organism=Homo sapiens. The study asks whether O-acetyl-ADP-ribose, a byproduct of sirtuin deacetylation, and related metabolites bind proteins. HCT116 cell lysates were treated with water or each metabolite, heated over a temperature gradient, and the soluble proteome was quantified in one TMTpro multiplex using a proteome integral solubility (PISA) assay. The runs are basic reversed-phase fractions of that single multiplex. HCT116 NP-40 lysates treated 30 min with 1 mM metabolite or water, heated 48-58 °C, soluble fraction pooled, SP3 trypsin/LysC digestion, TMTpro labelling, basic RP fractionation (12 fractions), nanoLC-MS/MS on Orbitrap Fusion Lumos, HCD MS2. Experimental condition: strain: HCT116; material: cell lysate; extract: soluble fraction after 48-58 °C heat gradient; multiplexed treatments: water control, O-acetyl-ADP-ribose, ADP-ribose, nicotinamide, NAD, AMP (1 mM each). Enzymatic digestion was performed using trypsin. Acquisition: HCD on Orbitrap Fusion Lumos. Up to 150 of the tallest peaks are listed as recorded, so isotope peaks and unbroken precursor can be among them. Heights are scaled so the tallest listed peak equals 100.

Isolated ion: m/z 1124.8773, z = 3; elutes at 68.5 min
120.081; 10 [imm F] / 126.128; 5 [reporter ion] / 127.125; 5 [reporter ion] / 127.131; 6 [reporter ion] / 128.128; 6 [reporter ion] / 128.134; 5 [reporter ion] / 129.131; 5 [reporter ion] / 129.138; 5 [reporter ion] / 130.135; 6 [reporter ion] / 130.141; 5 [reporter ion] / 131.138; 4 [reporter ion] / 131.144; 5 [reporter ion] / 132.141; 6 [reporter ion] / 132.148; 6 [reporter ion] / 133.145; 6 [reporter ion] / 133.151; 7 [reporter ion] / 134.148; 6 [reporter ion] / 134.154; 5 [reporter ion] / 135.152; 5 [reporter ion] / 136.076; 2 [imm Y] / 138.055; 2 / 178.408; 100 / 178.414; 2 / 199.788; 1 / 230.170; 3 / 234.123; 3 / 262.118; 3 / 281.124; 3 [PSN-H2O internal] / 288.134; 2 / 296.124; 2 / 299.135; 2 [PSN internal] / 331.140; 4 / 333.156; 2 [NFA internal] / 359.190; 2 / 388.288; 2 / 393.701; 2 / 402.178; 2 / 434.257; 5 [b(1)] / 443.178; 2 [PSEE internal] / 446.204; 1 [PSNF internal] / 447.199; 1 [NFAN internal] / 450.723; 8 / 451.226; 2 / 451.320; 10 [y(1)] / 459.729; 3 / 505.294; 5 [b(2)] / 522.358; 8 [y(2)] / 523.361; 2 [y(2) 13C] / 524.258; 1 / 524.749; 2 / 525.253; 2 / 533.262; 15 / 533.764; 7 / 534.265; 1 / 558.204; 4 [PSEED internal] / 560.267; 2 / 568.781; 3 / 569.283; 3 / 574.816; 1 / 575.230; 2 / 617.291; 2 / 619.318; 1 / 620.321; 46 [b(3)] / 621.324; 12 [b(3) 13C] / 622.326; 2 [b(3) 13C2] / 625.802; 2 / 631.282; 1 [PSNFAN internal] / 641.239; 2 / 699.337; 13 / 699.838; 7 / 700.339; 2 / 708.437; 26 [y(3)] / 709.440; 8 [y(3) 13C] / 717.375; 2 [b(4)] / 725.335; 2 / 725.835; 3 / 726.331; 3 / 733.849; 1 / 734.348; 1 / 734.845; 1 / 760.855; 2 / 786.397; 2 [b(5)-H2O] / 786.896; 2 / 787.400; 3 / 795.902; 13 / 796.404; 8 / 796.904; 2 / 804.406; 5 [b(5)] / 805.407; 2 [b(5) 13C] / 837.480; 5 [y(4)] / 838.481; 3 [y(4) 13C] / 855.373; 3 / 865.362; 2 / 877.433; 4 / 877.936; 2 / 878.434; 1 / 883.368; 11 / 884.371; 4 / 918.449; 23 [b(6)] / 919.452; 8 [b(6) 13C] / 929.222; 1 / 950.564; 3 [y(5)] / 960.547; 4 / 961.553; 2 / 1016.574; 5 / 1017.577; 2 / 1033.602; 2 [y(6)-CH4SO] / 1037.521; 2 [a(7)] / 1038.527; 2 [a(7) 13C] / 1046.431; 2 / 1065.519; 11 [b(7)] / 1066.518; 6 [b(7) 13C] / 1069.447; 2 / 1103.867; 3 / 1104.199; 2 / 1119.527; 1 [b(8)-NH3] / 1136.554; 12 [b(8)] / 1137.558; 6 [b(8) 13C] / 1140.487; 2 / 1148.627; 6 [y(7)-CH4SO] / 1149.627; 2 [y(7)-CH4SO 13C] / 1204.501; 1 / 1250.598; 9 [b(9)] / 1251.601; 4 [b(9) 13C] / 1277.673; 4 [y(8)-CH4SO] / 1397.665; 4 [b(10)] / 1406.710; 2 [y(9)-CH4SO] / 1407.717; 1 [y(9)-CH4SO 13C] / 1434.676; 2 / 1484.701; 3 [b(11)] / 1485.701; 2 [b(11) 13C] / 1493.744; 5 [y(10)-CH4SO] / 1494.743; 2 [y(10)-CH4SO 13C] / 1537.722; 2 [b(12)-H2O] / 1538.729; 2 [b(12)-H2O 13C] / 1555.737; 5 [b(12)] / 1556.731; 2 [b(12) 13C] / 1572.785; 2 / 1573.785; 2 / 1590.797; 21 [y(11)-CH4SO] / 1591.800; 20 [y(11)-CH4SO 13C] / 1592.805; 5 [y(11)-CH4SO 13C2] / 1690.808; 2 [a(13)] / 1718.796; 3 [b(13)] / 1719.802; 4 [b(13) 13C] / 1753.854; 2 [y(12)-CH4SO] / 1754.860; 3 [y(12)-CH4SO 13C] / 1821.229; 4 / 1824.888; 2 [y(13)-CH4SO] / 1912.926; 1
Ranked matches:
- (+304.21)-EADPSNFANFSAYPSEEDM(+15.99)IEWAK(+304.21) (90%)
Chemical formula: C138[13C]14H220N30[15N]4O50S; Theoretical neutral mass: 3371.5789 Da; Mass error: +9.2 ppm; Matched intensity: 59%; Cleavages seen: 18 of 23; From protein: Epidermal growth factor receptor substrate 15 (EPS15, P42566); Observed mass: 3371.610 Da; Order not fixed by the main ion series: P14-M19